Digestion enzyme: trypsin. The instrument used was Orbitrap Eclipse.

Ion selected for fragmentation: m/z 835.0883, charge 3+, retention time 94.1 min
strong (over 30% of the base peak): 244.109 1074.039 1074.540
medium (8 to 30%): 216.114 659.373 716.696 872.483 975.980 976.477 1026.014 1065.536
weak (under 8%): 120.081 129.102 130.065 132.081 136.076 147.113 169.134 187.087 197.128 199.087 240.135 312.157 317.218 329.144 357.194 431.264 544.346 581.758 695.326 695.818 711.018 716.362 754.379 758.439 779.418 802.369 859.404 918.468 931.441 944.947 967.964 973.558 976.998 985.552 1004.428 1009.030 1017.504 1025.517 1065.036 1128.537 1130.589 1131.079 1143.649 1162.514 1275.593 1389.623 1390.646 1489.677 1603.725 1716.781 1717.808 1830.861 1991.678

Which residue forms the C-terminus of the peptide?
Lysine, K.

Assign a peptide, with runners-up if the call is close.
GWLPVDYDREESALNVDINGLK
Probability correct: 0.99

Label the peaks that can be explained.
147.11 is y1, 317.22 is y3, 431.26 is y4, 544.35 is y5, 659.37 is y6, 758.44 is y7, 872.48 is y8, 985.55 is y9, 1143.65 is y11, 779.42 is y14²⁺, 918.47 is y16²⁺, 975.98 is y17²⁺, 1025.52 is y18²⁺, 1074.04 is y19²⁺, 716.36 is y19³⁺, 1130.59 is y20²⁺, 244.11 is b2, 357.19 is b3, 129.10 is y1-H2O, 1065.04 is y19-H2O²⁺, 1065.54 is y19-NH3²⁺, 216.11 is a2, 169.13 is int(PV-CO), 197.13 is int(PV), 312.16 is int(PVD), 329.14 is int(NVD), 136.08 is imm(Y), 716.70 is y19³⁺ iso1, 976.48 is y17²⁺ iso1, 1026.01 is y18²⁺ iso1, 1074.54 is y19²⁺ iso1